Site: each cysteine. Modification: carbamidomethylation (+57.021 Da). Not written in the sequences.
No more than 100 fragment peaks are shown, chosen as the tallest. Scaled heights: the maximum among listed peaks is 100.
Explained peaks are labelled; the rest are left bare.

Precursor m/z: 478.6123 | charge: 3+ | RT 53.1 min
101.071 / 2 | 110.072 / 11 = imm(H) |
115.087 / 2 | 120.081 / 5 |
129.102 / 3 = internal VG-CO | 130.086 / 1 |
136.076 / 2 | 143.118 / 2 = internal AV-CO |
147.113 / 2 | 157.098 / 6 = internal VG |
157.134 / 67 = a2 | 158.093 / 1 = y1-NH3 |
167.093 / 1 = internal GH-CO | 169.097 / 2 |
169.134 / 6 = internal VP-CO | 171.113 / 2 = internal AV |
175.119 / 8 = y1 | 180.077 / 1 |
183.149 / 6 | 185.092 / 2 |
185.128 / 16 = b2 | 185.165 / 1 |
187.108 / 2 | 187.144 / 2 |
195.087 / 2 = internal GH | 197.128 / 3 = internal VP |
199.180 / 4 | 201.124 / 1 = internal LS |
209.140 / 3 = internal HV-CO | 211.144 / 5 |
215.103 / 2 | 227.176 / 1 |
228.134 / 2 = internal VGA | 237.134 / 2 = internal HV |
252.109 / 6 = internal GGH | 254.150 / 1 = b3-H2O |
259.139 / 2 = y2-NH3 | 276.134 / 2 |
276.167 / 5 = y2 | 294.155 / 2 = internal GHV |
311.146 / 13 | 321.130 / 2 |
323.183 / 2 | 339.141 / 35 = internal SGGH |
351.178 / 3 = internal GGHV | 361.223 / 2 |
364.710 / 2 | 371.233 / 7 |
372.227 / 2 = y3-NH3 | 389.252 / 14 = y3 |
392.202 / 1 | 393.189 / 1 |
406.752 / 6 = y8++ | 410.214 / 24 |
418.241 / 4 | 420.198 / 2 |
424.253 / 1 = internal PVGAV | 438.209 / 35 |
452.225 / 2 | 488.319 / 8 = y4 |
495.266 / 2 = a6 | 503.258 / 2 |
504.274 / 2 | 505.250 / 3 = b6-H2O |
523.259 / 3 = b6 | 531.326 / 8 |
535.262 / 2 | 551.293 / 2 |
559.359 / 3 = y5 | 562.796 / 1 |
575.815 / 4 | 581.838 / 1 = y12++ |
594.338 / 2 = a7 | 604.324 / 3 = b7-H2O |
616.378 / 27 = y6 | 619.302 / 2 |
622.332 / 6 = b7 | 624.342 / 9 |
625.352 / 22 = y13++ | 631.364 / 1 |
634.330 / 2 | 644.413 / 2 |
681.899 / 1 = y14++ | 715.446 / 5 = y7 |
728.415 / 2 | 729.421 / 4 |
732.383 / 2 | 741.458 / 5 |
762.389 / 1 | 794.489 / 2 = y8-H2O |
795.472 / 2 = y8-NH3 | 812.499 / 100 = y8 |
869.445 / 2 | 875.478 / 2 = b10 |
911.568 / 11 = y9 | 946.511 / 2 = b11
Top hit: ALSGGHVPVGAVLTR (prob. 99%)
Precursor error: +0.0 ppm; Intensity explained: 68%; Bonds covered: 12 of 14; Precursor neutral mass: 1432.815 Da; Order taken from the database: G4-H6

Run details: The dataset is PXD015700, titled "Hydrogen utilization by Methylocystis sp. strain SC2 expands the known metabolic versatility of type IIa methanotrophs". Sample origin: Methylocystis hydrogenophila. The protein sample was treated with trypsin for digestion. Instrument = Q Exactive.